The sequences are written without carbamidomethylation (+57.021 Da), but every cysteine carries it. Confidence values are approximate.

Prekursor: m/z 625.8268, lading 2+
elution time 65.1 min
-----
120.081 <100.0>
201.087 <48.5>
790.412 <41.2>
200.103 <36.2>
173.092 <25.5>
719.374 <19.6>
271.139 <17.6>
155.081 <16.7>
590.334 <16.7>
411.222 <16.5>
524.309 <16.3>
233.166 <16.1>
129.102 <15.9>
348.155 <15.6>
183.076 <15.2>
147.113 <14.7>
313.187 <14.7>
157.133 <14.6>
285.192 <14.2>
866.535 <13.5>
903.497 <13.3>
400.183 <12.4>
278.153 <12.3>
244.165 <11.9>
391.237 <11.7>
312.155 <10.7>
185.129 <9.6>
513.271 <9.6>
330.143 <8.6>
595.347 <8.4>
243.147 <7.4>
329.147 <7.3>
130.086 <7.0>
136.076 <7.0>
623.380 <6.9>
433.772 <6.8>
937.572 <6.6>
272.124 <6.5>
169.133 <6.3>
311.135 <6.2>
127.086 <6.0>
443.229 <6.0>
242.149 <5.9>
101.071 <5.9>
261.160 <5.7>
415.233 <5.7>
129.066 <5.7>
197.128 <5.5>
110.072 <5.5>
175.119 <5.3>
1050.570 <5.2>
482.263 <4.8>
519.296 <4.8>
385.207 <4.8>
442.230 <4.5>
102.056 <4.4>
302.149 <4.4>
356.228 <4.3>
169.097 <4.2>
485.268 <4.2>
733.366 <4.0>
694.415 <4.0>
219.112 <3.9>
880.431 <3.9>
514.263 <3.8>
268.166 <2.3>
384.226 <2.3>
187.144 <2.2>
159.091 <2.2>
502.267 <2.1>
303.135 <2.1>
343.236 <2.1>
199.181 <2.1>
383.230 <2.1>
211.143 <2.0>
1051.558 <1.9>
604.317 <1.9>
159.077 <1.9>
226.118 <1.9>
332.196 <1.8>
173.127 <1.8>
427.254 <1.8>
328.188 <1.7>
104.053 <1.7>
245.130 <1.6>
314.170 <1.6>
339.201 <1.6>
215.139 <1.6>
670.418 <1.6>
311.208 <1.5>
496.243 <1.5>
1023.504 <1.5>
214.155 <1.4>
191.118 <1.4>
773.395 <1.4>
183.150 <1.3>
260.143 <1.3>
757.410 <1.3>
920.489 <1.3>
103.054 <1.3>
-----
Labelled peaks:
147.11 → y1 +K
278.15 → y2 +M
391.24 → y3 +I
519.30 → y4 +Q
590.33 → y5 +A
719.37 → y6 +E
790.41 → y7 +A
903.50 → y8 +L
1050.57 → y9 +F
201.09 → b2 +EA
348.16 → b3 +F
129.10 → y1-18
130.09 → y1-17
260.14 → y2-18
502.27 → y4-17
183.08 → b2-18
330.14 → b3-18
443.23 → b4-18
514.26 → b5-18
102.06 → a1
173.09 → a2
157.13 → internal-LA-28
185.13 → internal-LA
191.12 → internal-AF-28
214.16 → internal-QI-28
219.11 → internal-AF
233.17 → internal-FL-28
242.15 → internal-QI
245.13 → internal-IM
261.16 → internal-FL
272.12 → internal-AEA
311.14 → internal-EAQ-18
314.17 → internal-LAE
329.15 → internal-EAQ
332.20 → internal-AFL
385.21 → internal-LAEA
400.18 → internal-AEAQ
442.23 → internal-EAQI
101.07 → imm Q
104.05 → imm M
120.08 → imm F
Best candidate: EAFLAEAQIMK (very strong, 99%)
Mods: none | Molecular formula: C56H91N13O17S | Calculated monoisotopic mass: 1249.6377 Da | Share of listed intensity explained: 60% | Backbone bonds with an ion: 9 of 10 | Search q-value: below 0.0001 | Source protein: Tyrosine-protein kinase (DPMN_083913, A0A9D3Y9P6) | Taxon: Dreissena polymorpha
Likely interfering peptide: AGAIAPVDVIVPK/2 at m/z 625.38, with b2 129.07, b3 200.10, y2 244.17, b4 313.19, y3 343.24, b5 384.23, y8 866.54, y9 937.57

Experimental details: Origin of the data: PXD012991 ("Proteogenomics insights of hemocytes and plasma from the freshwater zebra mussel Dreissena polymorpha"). The sample was prepared from Dreissena polymorpha. Peptides were produced with trypsin as the protease. For these measurements the instrument was Q Exactive.